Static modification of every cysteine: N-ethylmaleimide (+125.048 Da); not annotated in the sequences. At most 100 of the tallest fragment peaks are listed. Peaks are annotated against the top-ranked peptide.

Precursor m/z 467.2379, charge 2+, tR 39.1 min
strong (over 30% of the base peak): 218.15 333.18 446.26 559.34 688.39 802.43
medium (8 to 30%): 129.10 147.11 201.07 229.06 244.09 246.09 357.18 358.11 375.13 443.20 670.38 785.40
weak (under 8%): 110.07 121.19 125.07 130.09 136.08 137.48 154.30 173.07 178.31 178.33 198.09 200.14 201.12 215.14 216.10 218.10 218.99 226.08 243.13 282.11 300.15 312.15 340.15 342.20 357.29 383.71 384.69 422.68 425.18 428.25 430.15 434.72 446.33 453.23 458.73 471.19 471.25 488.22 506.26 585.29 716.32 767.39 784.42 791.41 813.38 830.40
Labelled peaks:
147.11 → y1
218.15 → y2
333.18 → y3
446.26 → y4
559.34 → y5
688.39 → y6
802.43 → y7
246.09 → b2
375.13 → b3
488.22 → b4
716.32 → b6
129.10 → y1-H2O
130.09 → y1-NH3
200.14 → y2-H2O
201.12 → y2-NH3
428.25 → y4-H2O
670.38 → y6-H2O
784.42 → y7-H2O
785.40 → y7-NH3
229.06 → b2-NH3
358.11 → b3-NH3
471.19 → b4-NH3
218.10 → a2
458.73 → prec-NH3++
215.14 → int(EL-CO)
216.10 → int(NE-CO)
226.08 → int(NE-H2O)
243.13 → int(EL)
244.09 → int(NE)
300.15 → int(LDA)
342.20 → int(LLD)
357.18 → int(NEL)
Peptide call: MNELLDAK
Match confidence: 99%
Competing matches: none
Formula: C39H68N10O14S
Precursor error: -2.6 ppm
Share of listed intensity explained: 83%
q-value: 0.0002
Observed mass: 932.461 Da
Stretches of unproven order: none

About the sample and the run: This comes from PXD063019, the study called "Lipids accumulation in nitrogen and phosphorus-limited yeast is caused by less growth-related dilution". Organisms in this study: Yarrowia lipolytica and Rhodotorula toruloides. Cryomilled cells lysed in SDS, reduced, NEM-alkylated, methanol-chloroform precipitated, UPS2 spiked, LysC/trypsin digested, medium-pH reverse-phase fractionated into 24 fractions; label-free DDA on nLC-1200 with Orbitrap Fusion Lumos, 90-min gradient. For digestion, trypsin was used. For these spectra the fragmentation method was HCD.